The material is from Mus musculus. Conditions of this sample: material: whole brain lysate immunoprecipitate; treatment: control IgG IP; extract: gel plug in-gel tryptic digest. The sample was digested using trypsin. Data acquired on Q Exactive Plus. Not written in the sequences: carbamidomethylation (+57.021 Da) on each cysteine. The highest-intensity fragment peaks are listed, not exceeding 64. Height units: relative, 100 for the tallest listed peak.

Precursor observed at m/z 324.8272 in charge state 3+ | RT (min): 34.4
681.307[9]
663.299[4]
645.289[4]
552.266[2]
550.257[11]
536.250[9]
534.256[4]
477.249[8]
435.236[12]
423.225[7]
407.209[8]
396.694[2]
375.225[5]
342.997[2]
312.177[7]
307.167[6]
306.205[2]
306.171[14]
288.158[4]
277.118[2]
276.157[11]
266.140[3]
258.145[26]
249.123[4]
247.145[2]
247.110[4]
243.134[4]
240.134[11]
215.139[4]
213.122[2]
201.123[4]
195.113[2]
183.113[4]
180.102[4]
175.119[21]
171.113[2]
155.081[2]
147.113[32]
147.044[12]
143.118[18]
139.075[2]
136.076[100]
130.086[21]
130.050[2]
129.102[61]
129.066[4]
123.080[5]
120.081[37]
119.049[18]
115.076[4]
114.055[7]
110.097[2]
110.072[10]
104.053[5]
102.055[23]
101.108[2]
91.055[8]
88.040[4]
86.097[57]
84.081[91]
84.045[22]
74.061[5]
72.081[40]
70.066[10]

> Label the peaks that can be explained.
74.061 -> y1++, 84.045 -> immonium E-H2O, 84.081 -> immonium K-NH3, 101.108 -> immonium K, 102.055 -> immonium E, 120.081 -> immonium F, 129.102 -> y1-H2O+, 130.086 -> y1-NH3+, 136.076 -> immonium Y, 147.113 -> y1+, 258.145 -> y2-H2O+, 276.157 -> y2+, 396.694 -> y6-NH3++, 423.225 -> y3+, 534.256 -> y4-H2O+, 550.257 -> b4+, 552.266 -> y4+, 663.299 -> y5-H2O+, 681.307 -> y5+

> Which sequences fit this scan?
* YKEEFEK [0.99]